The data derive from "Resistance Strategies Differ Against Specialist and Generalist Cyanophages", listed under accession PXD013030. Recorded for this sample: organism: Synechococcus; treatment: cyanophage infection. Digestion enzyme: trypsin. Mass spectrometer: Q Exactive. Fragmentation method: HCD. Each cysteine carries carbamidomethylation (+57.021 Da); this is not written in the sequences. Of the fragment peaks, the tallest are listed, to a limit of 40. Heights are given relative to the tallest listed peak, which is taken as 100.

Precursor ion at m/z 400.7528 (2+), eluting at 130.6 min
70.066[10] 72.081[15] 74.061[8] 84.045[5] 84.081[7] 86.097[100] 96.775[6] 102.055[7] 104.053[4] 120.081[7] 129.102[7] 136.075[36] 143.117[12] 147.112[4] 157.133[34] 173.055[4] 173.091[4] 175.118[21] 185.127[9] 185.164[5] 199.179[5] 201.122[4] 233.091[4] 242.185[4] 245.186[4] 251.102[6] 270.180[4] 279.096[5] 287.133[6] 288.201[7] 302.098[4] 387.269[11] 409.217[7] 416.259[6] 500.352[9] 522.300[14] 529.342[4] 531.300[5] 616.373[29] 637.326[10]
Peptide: ALSLQLR (prob. 0.99)
Elemental formula: C35H65N11O10
Precursor error: -0.7 ppm
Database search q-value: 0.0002
Order taken from the database: A1-L2
Annotation:
* 175.118 = y1
* 288.201 = y2
* 416.259 = y3
* 529.342 = y4
* 616.373 = y5
* 185.127 = b2
* 157.133 = a2
* 201.122 = int LS
* 84.045 = immonium Q-17
* 86.097 = immonium L/I